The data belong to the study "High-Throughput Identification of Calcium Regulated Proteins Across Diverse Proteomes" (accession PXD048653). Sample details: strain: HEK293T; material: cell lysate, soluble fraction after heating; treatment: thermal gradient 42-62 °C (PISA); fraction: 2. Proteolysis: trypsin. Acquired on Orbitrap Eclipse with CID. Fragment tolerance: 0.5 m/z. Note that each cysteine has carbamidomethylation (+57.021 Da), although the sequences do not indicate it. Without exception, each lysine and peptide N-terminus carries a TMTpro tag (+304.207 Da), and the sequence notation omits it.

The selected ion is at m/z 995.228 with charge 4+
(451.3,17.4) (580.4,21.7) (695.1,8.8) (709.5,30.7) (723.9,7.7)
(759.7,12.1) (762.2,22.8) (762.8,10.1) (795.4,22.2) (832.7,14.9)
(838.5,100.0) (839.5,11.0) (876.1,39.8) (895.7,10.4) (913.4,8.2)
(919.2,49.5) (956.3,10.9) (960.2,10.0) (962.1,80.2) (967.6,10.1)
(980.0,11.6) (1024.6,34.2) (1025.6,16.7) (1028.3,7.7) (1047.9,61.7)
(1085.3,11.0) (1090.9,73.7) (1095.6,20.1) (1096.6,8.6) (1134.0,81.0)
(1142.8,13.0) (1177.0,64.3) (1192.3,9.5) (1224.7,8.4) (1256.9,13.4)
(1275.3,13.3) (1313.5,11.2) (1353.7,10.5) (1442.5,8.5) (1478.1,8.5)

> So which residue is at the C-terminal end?
Lysine, symbol K.

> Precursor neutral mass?
(m/z − 1.00728) × 4 = 3976.883 Da.

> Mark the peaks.
ion	m/z
y1 +K	451.3
y2 +E	580.4
y3 +E	709.5
y4 +E	838.5
y5 +E	967.6
y6 +G	1024.6
y7 +A	1095.6
y8 +E	1224.7
y9 +E	1353.7
b9++	695.1
b13++	895.7
b15++ +QH	1028.3
b16++ +N	1085.3
b16+++	723.9
b17++ +D	1142.8
b17+++	762.2
b18+++ +V	795.4
b19++ +E	1256.9
b20++ +I	1313.5
b20+++	876.1
b21+++ +E	919.2
b22++ +E	1442.5
b22+++	962.1
b23++ +A	1478.1
b25+++ +GE	1047.9
b26+++ +E	1090.9
b28+++ +EE	1177.0
b10++ or b4	759.7
b18++ or y28+++	1192.3
y4 isotope	839.5
y6 isotope	1025.6
y7 isotope	1096.6

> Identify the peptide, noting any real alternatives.
VAQREEELEETGNQHNDVEIEEAGEEEEK
Estimated confidence: 99%